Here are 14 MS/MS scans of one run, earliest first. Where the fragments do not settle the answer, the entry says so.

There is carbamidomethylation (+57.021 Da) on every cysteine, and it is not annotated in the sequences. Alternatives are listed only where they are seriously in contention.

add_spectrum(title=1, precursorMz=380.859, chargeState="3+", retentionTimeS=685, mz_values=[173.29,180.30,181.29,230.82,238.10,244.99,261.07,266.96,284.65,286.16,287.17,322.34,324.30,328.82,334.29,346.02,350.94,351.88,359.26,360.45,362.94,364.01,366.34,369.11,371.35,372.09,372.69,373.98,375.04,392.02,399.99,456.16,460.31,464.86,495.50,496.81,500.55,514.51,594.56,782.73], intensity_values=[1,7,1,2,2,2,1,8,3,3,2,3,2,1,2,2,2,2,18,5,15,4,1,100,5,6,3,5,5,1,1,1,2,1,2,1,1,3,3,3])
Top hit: VIHDESTPSR
Estimated probability: 0.85
Mods: none
Theoretical neutral mass: 1139.5571 Da
Observed mass: 1139.555 Da
Stretches of unproven order: V1-E5, P8-R10
Ions assigned:
| m/z | ion |
|---|---|
| 359.26 | y3 |
| 180.30 | y3^2 |
| 360.45 | y3 13C |
| 594.56 | b5 |
| 322.34 | a3 |
| 460.31 | y4 |

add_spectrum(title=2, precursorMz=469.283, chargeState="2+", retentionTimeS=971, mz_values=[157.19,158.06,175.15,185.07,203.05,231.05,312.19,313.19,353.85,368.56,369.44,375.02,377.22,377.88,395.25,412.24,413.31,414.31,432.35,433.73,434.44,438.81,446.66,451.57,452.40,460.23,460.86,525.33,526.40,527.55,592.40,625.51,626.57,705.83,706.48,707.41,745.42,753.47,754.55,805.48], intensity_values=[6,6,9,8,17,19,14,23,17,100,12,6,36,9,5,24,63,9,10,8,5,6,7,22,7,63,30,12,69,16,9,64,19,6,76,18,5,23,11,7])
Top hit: ALQVITHR
Estimated probability: 0.99
Mods: none
Theoretical neutral mass: 936.5505 Da
Observed mass: 936.551 Da
Stretches of unproven order: none
Ions assigned:
| m/z | ion |
|---|---|
| 526.40 | y4 |
| 625.51 | y5 |
| 460.23 | parent-H2O^2 |
| 413.31 | y3 |
| 377.22 | y6^2 |
| 412.24 | b4 |
| 313.19 | b3 |
| 753.47 | y6 |
| 626.57 | y5 13C |
| 527.55 | y4 13C |
| 312.19 | y2 |
| 525.33 | b5 |
| 754.55 | y6 13C |
| 175.15 | y1 |
| 414.31 | y3 13C |
| 433.73 | y7^2 |
| 185.07 | b2 |
| 745.42 | b7-H2O |

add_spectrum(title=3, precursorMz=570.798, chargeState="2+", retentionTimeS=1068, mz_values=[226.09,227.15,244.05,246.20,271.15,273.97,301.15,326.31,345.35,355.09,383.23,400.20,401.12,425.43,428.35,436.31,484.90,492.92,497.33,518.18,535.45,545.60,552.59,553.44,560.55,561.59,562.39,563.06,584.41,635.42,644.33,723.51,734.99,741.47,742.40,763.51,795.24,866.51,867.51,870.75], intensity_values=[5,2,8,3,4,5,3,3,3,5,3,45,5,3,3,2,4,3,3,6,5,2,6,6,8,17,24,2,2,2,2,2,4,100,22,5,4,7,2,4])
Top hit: VGNEPSPELAK
Estimated probability: 0.99
Mods: none
Theoretical neutral mass: 1139.5823 Da
Observed mass: 1139.581 Da
Stretches of unproven order: V1-G2, P7-K11
Ions assigned:
| m/z | ion |
|---|---|
| 741.47 | y7 |
| 400.20 | b4 |
| 742.40 | y7 13C |
| 561.59 | parent-H2O^2 |
| 401.12 | b4 13C |
| 271.15 | b3 |
| 497.33 | b5 |
| 383.23 | b4-NH3 |
| 492.92 | y9^2 |
| 644.33 | y6 |
| 723.51 | y7-H2O |
| 584.41 | b6 |

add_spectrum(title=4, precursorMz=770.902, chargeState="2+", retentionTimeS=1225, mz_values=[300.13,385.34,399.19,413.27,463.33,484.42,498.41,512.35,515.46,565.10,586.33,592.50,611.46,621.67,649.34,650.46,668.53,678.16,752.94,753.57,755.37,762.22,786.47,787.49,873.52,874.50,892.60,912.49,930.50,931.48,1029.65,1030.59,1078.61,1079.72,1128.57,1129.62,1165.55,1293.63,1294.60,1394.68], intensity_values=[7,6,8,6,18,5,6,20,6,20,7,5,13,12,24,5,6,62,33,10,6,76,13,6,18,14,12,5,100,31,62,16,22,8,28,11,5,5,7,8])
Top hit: ADLIVVGSHGESGATK
Estimated probability: 0.99
Mods: none
Theoretical neutral mass: 1539.7893 Da
Observed mass: 1539.789 Da
Stretches of unproven order: A1-D2, G13-A14
Ions assigned:
| m/z | ion |
|---|---|
| 930.50 | y10 |
| 762.22 | parent-H2O^2 |
| 1029.65 | y11 |
| 678.16 | y14^2 |
| 931.48 | y10 13C |
| 1128.57 | y12 |
| 649.34 | y7 |
| 1078.61 | b11 |
| 512.35 | b5 |
| 565.10 | y12^2 |
| 463.33 | y5 |
| 873.52 | y9 |
| 1030.59 | y11 13C |
| 611.46 | b6 |
| 786.47 | y8 |
| 621.67 | y13^2 |
| 892.60 | b9 |
| 1129.62 | y12 13C |
| 1079.72 | b11 13C |
| 1394.68 | b15 |
| 300.13 | b3 |
| 413.27 | b4 |
| 515.46 | y11^2 |
| 668.53 | b7 |
| 787.49 | y8 13C |
| 755.37 | b8 |
| 385.34 | a4 |
| 1165.55 | b12 |
| 1293.63 | b14 |
| 592.50 | y6 |
| 912.49 | y10-H2O |
| 484.42 | a5 |

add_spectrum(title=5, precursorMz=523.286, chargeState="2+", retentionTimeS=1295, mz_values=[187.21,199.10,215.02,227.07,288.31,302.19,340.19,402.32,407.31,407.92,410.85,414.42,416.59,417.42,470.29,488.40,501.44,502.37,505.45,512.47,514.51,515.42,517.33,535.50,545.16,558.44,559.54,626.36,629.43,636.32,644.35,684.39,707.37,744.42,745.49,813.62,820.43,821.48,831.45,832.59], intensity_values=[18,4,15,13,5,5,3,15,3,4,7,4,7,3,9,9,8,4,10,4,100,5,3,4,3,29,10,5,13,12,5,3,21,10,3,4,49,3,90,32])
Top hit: TLSDAGVNIR
Estimated probability: 0.99
Mods: none
Theoretical neutral mass: 1044.5564 Da
Observed mass: 1044.557 Da
Stretches of unproven order: T1-L2, I9-R10
Ions assigned:
| m/z | ion |
|---|---|
| 514.51 | parent-H2O^2 |
| 831.45 | y8 |
| 832.59 | y8 13C |
| 558.44 | y5 |
| 187.21 | a2 |
| 402.32 | y3 |
| 215.02 | b2 |
| 629.43 | y6 |
| 559.54 | y5 13C |
| 744.42 | y7 |
| 470.29 | b5-H2O |
| 488.40 | b5 |
| 501.44 | y4 |
| 644.35 | b7 |
| 302.19 | b3 |
| 288.31 | y2 |
| 626.36 | b7-H2O |
| 517.33 | a6 |
| 545.16 | b6 |
| 745.49 | y7 13C |

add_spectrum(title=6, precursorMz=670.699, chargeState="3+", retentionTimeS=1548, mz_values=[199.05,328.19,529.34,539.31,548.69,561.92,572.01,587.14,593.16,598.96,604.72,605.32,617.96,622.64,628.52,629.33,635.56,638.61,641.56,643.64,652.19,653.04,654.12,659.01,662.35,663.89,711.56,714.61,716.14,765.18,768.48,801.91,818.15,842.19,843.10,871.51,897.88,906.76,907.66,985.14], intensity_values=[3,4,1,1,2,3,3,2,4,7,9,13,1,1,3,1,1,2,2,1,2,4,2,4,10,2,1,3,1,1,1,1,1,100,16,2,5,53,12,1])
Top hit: VVEPGTTAIQVPGKEDIEK
Estimated probability: 0.90
Mods: none
Theoretical neutral mass: 2009.0681 Da
Observed mass: 2009.075 Da
Stretches of unproven order: P4-T6, T7-A8, Q10-K19
Ions assigned:
| m/z | ion |
|---|---|
| 842.19 | y16^2 |
| 906.76 | y17^2 |
| 604.72 | y17^3 |
| 328.19 | b3 |
| 714.61 | y13^2 |
| 561.92 | y16^3 |
| 199.05 | b2 |
| 628.52 | y11^2 |
| 572.01 | y10^2 |

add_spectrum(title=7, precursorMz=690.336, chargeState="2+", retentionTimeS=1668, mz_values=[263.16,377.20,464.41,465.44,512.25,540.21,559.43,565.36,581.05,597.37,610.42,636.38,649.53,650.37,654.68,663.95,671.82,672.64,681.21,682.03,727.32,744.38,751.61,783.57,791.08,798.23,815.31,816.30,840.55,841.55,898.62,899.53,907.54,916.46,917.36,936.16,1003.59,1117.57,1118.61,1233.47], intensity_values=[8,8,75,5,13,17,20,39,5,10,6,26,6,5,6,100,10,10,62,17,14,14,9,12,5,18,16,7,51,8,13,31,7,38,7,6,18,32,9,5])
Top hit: YVNYGFATPGYK
Estimated probability: 0.99
Mods: none
Theoretical neutral mass: 1378.6558 Da
Observed mass: 1378.657 Da
Stretches of unproven order: Y1-V2, P9-Y11
Ions assigned:
| m/z | ion |
|---|---|
| 464.41 | y4 |
| 681.21 | parent-H2O^2 |
| 840.55 | y8 |
| 565.36 | y5 |
| 916.46 | b8 |
| 1117.57 | y10 |
| 899.53 | b8-NH3 |
| 636.38 | y6 |
| 559.43 | y10^2 |
| 1003.59 | y9 |
| 540.21 | b4 |
| 815.31 | b7 |
| 744.38 | b6 |
| 727.32 | b6-NH3 |
| 898.62 | b8-H2O |
| 512.25 | a4 |
| 783.57 | y7 |
| 597.37 | b5 |
| 1118.61 | y10 13C |
| 841.55 | y8 13C |
| 263.16 | b2 |
| 377.20 | b3 |
| 816.30 | b7 13C |
| 917.36 | b8 13C |
| 465.44 | y4 13C |
| 1233.47 | b11 |

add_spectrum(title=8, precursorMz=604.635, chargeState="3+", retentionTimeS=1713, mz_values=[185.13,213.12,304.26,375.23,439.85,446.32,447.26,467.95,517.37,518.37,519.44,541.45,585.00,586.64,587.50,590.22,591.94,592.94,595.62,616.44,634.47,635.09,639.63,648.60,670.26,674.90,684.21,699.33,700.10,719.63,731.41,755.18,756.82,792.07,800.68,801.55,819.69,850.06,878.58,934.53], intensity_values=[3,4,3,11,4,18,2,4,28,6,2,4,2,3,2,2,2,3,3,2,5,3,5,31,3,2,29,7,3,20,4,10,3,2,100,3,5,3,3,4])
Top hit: IVSDPEHGVFDVAAAER
Estimated probability: 0.99
Mods: none
Theoretical neutral mass: 1810.8850 Da
Observed mass: 1810.883 Da
Stretches of unproven order: P5-V9, E16-R17
Ions assigned:
| m/z | ion |
|---|---|
| 800.68 | y15^2 |
| 648.60 | b12^2 |
| 684.21 | b13^2 |
| 517.37 | y5 |
| 719.63 | b14^2 |
| 446.32 | y4 |
| 375.23 | y3 |
| 755.18 | b15^2 |
| 699.33 | y13^2 |
| 518.37 | y5 13C |
| 467.95 | b9^2 |
| 213.12 | b2 |
| 934.53 | b9 |
| 731.41 | y7 |
| 541.45 | b10^2 |
| 439.85 | y8^2 |
| 850.06 | y16^2 |
| 185.13 | a2 |
| 756.82 | y14^2 |
| 878.58 | y8 |
| 304.26 | y2 |
| 447.26 | y4 13C |
| 674.90 | b13-H2O^2 |
| 616.44 | y6 |

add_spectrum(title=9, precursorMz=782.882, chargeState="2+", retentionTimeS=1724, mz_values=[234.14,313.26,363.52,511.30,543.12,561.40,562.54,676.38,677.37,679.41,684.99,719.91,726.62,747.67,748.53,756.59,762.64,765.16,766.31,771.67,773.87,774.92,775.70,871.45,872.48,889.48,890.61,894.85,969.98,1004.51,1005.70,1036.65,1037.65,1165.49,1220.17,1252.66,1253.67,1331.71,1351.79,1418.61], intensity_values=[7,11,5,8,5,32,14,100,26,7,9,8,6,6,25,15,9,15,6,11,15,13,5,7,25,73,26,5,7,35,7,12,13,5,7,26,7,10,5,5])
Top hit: NVVSEFNVDPTESK
Estimated probability: 0.99
Mods: none
Theoretical neutral mass: 1563.7417 Da
Observed mass: 1563.749 Da
Stretches of unproven order: N1-V2, N7-D9, P10-E12
Ions assigned:
| m/z | ion |
|---|---|
| 676.38 | y6 or b6 |
| 889.48 | y8 |
| 1004.51 | b9 |
| 561.40 | y5 |
| 890.61 | y8 13C |
| 1252.66 | y11 |
| 872.48 | b8-NH3 or y8-NH3 |
| 773.87 | parent-H2O^2 |
| 562.54 | y5 13C |
| 1036.65 | y9 |
| 313.26 | b3 |
| 1331.71 | b12 |
| 511.30 | b5-H2O |
| 1005.70 | b9 13C |
| 1253.67 | y11 13C |
| 234.14 | y2 |
| 1165.49 | y10 |
| 1351.79 | y12 |
| 1418.61 | b13 |

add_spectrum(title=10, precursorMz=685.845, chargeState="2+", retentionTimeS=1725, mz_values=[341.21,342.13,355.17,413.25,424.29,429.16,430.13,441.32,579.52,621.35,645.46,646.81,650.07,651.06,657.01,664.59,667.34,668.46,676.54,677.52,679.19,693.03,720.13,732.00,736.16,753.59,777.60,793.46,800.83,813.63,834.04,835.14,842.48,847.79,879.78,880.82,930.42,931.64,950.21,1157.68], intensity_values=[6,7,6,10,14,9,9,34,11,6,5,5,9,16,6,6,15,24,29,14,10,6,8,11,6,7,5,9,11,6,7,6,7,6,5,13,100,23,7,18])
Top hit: NVGGLPIVDEDSR
Estimated probability: 0.90
Mods: none
Theoretical neutral mass: 1369.6838 Da
Observed mass: 1369.675 Da
Stretches of unproven order: N1-V2, G3-L5, P6-I7, D9-R13
Ions assigned:
| m/z | ion |
|---|---|
| 930.42 | y8 |
| 441.32 | b5 |
| 1157.68 | y11 |
| 424.29 | b5-NH3 |
| 579.52 | y11^2 |
| 413.25 | a5 |
| 720.13 | y6 |
| 621.35 | y5 |

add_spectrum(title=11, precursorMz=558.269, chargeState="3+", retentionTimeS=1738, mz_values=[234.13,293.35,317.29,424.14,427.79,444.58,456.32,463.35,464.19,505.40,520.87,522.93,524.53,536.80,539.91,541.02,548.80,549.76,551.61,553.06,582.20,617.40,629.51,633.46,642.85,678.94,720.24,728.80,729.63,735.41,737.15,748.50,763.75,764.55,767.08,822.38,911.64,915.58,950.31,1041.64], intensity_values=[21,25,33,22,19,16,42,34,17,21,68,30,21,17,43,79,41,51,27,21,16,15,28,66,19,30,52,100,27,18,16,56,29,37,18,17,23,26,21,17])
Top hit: LPSGYVMYEANDVSK
Estimated probability: 0.90
Mods: none
Theoretical neutral mass: 1671.7814 Da
Observed mass: 1671.785 Da
Stretches of unproven order: L1-V6, A10-V13
Ions assigned:
| m/z | ion |
|---|---|
| 520.87 | b9^2 |
| 633.46 | y6 |
| 748.50 | b7 |
| 720.24 | b13^2 |
| 456.32 | b8^2 |
| 463.35 | y8^2 |
| 317.29 | y6^2 |
| 763.75 | b14^2 |
| 911.64 | b8 |
| 234.13 | y2 |
| 617.40 | b6 |

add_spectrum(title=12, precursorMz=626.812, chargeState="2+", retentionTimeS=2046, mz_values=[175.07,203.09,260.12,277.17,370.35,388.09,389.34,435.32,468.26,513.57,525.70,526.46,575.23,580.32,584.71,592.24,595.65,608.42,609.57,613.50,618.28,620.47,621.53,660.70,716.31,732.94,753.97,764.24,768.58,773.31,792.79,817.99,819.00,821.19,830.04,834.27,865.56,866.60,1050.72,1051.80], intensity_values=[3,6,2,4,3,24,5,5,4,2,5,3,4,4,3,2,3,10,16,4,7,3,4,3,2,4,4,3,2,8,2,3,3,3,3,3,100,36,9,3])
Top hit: MAGQPFGEFLR
Estimated probability: 0.99
Mods: none
Theoretical neutral mass: 1251.6070 Da
Observed mass: 1251.609 Da
Stretches of unproven order: M1-A2, G7-E8, F9-R11
Ions assigned:
| m/z | ion |
|---|---|
| 865.56 | y7 |
| 866.60 | y7 13C |
| 388.09 | b4 |
| 1050.72 | y9 |
| 203.09 | b2 |
| 435.32 | y3 |
| 468.26 | b5-NH3 |
| 621.53 | y5 |
| 1051.80 | y9 13C |
| 370.35 | b4-H2O |
| 768.58 | y6 |
| 260.12 | b3 |

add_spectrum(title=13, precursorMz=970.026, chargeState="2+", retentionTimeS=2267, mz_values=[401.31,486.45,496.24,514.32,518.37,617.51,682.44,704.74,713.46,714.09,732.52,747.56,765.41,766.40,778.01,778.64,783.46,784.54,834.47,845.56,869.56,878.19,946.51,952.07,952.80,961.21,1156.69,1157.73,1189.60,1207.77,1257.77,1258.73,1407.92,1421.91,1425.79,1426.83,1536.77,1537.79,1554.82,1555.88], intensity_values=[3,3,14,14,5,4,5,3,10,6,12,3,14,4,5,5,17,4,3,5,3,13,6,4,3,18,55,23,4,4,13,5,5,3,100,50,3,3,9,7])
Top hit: IASIEPATPLTLDVDEVR
Estimated probability: 0.99
Mods: none
Theoretical neutral mass: 1938.0310 Da
Observed mass: 1938.037 Da
Stretches of unproven order: I1-A2, P6-A7, P9-L10, D15-R18
Ions assigned:
| m/z | ion |
|---|---|
| 1425.79 | y13 |
| 1156.69 | y10 |
| 1426.83 | y13 13C |
| 1157.73 | y10 13C |
| 961.21 | parent-H2O^2 |
| 783.46 | b8 |
| 496.24 | b5-H2O |
| 514.32 | b5 |
| 765.41 | b8-H2O |
| 878.19 | y16^2 |
| 1257.77 | y11 |
| 732.52 | y6 |
| 713.46 | y13^2 |
| 1554.82 | y14 |
| 1555.88 | y14 13C |
| 946.51 | y8 |
| 1258.73 | y11 13C |
| 845.56 | y7 |
| 1407.92 | y13-H2O |
| 518.37 | y4 |
| 682.44 | b7 |
| 778.01 | y14^2 |
| 766.40 | b8-H2O 13C |
| 784.54 | b8 13C |
| 617.51 | y5 |
| 1189.60 | b12-H2O |
| 1207.77 | b12 |
| 834.47 | y15^2 |
| 1421.91 | b14 |
| 486.45 | a5 |

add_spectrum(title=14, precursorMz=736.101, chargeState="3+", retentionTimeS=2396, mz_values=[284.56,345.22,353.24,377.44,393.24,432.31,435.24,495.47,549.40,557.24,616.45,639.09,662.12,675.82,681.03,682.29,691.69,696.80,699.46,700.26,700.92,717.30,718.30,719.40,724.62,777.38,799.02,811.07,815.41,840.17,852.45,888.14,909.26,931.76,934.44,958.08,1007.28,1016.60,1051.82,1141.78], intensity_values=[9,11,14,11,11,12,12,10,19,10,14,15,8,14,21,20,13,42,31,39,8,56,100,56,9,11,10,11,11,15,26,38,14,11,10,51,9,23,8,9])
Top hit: ALGAQVIALNVVNEVVIASAVR
Estimated probability: 0.60
Observed mass: 2205.281 Da
Ions assigned:
| m/z | ion |
|---|---|
| 958.08 | b20-H2O^2 |
| 696.80 | b14^2 |
| 888.14 | b18^2 |
| 852.45 | b17^2 |
| 1016.60 | b21^2 |
| 616.45 | y6 |
| 432.31 | y4 |
| 777.38 | y15^2 |
| 345.22 | y3 |
| 931.76 | b19^2 |
| 934.44 | b10-NH3 |
| 724.62 | b8 |

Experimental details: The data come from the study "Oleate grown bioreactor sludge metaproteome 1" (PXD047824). Shotgun metaproteomics and 16S rRNA gene sequencing were used to identify pathways and key microorganisms in anaerobic conversion of long-chain fatty acids by bioreactor sludge communities. Communities degrading saturated (stearate) and unsaturated (oleate) fatty acids were compared; this dataset holds gel fractions of the oleate-grown sludge. Recorded for this sample: organism: bioreactor sludge microbial community; material: anaerobic bioreactor sludge; treatment: oleate (C18:1); medium: oleate; extract: SDS-PAGE gel fraction, trypsin digest; method: nanoLC-MS/MS, LTQ-Orbitrap. Proteolytic enzyme: trypsin. Ion dissociation was performed by CID. MS2 resolution: low (0.5 m/z tolerance).